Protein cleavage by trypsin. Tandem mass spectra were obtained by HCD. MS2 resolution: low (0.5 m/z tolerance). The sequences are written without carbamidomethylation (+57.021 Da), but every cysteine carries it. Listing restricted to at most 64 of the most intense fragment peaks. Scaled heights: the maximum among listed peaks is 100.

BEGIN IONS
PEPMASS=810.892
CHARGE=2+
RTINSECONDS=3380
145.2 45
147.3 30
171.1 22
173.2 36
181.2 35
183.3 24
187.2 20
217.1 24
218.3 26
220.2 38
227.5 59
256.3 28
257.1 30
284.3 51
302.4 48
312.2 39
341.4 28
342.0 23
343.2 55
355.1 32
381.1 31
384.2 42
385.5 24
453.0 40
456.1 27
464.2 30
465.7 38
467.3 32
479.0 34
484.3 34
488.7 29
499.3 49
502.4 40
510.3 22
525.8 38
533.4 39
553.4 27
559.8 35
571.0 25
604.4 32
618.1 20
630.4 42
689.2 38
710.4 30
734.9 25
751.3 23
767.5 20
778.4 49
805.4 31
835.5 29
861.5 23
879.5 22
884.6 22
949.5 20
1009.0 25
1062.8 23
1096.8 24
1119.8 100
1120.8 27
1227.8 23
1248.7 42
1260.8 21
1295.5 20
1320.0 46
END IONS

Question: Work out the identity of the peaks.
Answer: y1+ +K 147.3, y3+ +PV 343.2, y6+ +TDA 630.4, y10+ 1062.8, y11+ +G 1119.8, y12+ +E 1248.7, y13+ +A 1320.0, b2+ +AT 173.2, b3+ +E 302.4, b5+ +AE 502.4, b3-H2O+ 284.3, b13-H2O+ 1260.8, a2+ 145.2, y11+ 13C 1120.8

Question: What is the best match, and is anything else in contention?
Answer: ATEAEGGEVFTDAPVK (99%)

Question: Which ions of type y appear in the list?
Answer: y1, y3, y6, y10, y11, y12 and y13.

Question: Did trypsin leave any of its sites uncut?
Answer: None.

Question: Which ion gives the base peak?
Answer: m/z 1119.8 is labelled y11+, which refers to the last 11 residues (GGEVFTDAPVK), charge 1+.

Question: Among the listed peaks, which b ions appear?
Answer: b2, b3 and b5.